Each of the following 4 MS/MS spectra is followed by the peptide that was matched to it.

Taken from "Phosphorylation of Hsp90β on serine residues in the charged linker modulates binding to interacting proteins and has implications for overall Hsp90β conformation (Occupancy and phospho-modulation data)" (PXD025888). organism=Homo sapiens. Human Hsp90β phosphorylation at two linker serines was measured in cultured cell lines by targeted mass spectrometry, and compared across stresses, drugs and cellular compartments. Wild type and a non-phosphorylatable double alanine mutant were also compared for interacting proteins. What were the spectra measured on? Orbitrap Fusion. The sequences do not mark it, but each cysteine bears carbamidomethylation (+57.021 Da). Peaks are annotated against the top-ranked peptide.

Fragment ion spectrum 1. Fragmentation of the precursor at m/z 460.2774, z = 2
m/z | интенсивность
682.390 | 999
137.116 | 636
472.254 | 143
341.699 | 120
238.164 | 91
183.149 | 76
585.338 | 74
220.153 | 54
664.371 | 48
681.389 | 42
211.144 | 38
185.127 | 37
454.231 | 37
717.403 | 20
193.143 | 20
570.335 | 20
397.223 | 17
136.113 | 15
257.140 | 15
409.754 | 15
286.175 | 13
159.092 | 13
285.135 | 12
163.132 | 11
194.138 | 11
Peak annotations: {"y1 +R[Label:13C(6)15N(4)]": 185.127, "y2 +T": 286.175, "y3 +W": 472.254, "y4 +I": 585.338, "y5 +P": 682.390, "y5^2": 341.699, "y6^2 +K[Label:13C(6)15N(2)]": 409.754, "b2 +TK[Label:13C(6)15N(2)]": 238.164, "b2-18": 220.153, "int PI-28": 183.149, "int PI": 211.144, "int PIW": 397.223, "Imm-W": 159.092}
Potential peptides:
- TK[Label:13C(6)15N(2)]PIWTR[Label:13C(6)15N(4)] | very strong

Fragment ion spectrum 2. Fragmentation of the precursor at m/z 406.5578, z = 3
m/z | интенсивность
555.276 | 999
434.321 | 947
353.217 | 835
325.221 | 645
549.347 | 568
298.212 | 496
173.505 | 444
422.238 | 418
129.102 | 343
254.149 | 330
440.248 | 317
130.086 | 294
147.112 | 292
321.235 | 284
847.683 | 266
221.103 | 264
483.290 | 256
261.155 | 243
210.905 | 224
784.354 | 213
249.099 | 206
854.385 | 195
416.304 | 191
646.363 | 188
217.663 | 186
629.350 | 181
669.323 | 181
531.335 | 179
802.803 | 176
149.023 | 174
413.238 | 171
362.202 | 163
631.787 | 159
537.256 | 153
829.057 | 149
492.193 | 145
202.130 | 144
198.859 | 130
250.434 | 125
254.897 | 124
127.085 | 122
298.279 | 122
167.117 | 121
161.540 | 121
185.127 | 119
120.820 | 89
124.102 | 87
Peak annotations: {"y2 +R[Label:13C(6)15N(4)]K[Label:13C(6)15N(2)]": 321.235, "y3 +I": 434.321, "y3^2": 217.663, "y4 +D": 549.347, "b2 +R[Label:13C(6)15N(4)]S": 254.149, "b3 +V": 353.217, "b4 +S": 440.248, "b5 +D": 555.276, "b6 +N": 669.323, "y3-18": 416.304, "y4-18": 531.335, "y5-17": 646.363, "b4-18": 422.238, "a3": 325.221}
Potential peptides:
- R[Label:13C(6)15N(4)]SVSDNDIR[Label:13C(6)15N(4)]K[Label:13C(6)15N(2)] | very strong

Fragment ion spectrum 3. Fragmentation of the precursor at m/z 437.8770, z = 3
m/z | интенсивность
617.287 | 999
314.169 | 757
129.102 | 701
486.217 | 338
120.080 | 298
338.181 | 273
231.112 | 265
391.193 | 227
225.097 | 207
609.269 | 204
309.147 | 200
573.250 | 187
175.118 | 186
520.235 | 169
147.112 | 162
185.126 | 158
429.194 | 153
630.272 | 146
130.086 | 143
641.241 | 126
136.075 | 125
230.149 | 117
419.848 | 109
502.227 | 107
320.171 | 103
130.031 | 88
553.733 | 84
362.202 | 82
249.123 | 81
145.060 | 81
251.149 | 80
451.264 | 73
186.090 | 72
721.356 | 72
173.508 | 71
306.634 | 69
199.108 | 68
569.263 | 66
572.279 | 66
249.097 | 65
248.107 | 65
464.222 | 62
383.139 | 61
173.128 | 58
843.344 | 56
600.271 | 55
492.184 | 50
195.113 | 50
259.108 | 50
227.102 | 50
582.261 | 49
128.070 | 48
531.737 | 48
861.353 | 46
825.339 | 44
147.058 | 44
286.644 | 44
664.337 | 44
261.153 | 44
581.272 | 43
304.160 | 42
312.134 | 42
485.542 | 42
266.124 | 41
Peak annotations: {"y1 +R[Label:13C(6)15N(4)]": 185.126, "y2 +E": 314.169, "y3 +D": 429.194, "y4 +G": 486.217, "y5 +S": 573.250, "y6 +G": 630.272, "y9 +SGS": 861.353, "b3 +ISH": 338.181, "b4 +L": 451.264, "y6-18^2": 306.634, "y9-18": 843.344, "b3-18": 320.171, "b7-18": 664.337, "b8-18": 721.356, "a2": 173.128}
Potential peptides:
- ISHLSGSGSGDER[Label:13C(6)15N(4)] | very strong

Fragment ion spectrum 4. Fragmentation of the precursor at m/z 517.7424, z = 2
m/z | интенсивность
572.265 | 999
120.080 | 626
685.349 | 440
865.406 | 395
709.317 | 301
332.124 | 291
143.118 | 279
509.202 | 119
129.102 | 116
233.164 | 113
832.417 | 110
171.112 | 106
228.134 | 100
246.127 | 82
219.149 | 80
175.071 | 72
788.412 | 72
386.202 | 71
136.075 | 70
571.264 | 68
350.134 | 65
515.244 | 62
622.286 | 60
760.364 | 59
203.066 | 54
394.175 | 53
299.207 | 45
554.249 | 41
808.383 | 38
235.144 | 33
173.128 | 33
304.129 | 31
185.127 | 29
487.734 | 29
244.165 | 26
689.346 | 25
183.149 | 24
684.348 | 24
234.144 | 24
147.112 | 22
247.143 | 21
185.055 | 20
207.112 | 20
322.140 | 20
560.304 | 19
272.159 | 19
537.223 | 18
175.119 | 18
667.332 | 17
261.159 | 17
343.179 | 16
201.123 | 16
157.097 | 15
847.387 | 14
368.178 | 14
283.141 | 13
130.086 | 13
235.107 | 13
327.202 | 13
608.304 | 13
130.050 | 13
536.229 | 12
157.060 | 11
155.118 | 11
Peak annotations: {"y1 +R[Label:13C(6)15N(4)]": 185.127, "y2 +S": 272.159, "y3 +N": 386.202, "y4 +E": 515.244, "y5 +G": 572.265, "y6 +I": 685.349, "y6^2": 343.179, "y7 +F": 832.417, "b2 +DS": 203.066, "b3 +F": 350.134, "y5-18": 554.249, "y6-18": 667.332, "b2-18": 185.055, "b3-18": 332.124, "a2": 175.071, "a3": 322.140, "int IG-28": 143.118, "int IG": 171.112, "int SF-28": 207.112, "int FI-28": 233.164, "int SF": 235.107, "int FI": 261.159, "Imm-F": 120.080}
Potential peptides:
- DSFIGENSR[Label:13C(6)15N(4)] | very strong